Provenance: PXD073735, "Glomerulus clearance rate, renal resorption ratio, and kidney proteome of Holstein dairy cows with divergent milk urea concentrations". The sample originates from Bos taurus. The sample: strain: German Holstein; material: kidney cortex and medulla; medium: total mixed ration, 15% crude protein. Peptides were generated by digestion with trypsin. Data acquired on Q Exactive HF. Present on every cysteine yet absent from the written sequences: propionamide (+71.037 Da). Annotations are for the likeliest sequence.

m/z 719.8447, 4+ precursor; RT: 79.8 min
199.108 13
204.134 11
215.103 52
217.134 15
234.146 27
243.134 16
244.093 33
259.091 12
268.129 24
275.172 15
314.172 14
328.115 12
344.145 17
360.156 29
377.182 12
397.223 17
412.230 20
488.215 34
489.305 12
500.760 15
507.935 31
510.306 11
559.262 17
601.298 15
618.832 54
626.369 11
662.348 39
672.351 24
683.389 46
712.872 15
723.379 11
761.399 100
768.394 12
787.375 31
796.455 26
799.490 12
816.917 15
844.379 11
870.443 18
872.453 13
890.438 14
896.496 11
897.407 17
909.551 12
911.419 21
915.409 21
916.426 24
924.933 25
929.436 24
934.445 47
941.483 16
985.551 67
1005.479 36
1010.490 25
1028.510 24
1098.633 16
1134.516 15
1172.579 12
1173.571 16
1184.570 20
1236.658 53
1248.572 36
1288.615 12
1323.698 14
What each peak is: 204.134 y2 | 275.172 y3 | 412.230 y4 | 559.262 y5 | 672.351 y6 | 787.375 y7 | 934.445 y8 | 1005.479 y9 | 1134.516 y10 | 1248.572 y11 | 924.933 y16++ | 215.103 b2 | 344.145 b3 | 915.409 b8 | 1028.510 b9 | 723.379 y7-CH4SO | 870.443 y8-CH4SO | 916.426 y8-H2O | 941.483 y9-CH4SO | 1184.570 y21-H2O++ | 897.407 b8-H2O | 1010.490 b9-H2O | 360.156 internal-PFD | 488.215 internal-PFDQ | 601.298 internal-PFDQI
Peptide: VDEFVTHSLPFDQINEAFDLM(ox)HAGK
Estimated confidence: 99%
Alternative assignments: none found
Mods: oxidation on M21; Precursor error: +0.3 ppm; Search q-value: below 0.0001; Source protein: Alcohol dehydrogenase class-3 (ADH5, Q3ZC42); Location: 342-366; Precursor neutral mass: 2875.350 Da